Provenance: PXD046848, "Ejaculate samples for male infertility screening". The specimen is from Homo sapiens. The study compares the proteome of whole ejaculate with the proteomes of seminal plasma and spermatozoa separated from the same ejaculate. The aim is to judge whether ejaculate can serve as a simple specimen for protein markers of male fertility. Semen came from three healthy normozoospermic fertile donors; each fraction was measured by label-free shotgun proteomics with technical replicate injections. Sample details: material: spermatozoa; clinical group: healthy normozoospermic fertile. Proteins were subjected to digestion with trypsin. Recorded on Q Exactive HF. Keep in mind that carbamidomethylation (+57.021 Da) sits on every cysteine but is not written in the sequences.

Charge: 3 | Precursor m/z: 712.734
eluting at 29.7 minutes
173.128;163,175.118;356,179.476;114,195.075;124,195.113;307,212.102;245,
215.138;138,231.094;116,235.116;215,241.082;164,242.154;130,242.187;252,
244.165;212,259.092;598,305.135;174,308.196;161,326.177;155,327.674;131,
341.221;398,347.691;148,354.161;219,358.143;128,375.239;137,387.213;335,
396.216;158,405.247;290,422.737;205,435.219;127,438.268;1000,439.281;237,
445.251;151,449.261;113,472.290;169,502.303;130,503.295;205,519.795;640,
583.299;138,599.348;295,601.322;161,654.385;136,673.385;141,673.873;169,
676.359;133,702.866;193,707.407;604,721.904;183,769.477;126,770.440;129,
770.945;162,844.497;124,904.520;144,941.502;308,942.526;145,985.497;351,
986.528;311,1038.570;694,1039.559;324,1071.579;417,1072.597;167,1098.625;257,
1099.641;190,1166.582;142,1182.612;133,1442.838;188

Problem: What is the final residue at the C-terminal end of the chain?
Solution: Lysine (K)

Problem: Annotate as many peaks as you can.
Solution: 244.165 y2 | 341.221 y3 | 438.268 y4 | 707.407 y7 | 422.737 y8^2+ | 941.502 y9 | 1038.570 y10 | 519.795 y10^2+ | 673.385 y13^2+ | 1442.838 y14 | 721.904 y14^2+ | 770.440 y15^2+ | 259.092 b2 | 347.691 b6^2+ | 396.216 b7^2+ | 1098.625 b10 | 241.082 b2-H2O | 354.161 b3-H2O | 676.359 b6-H2O | 387.213 b7-H2O^2+ | 986.528 b19-H2O^2+ | 231.094 a2 | 195.113 PP internal | 235.116 PH internal | 242.187 IK internal | 308.196 PPL internal | 405.247 PPPL internal | 502.303 PPPPL internal | 770.945 y15^2+ isotope

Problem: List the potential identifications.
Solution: EEIKPPPPPLPPHPATPPPK, firm, 99%

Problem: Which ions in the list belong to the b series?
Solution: b2, b6, b7 and b10.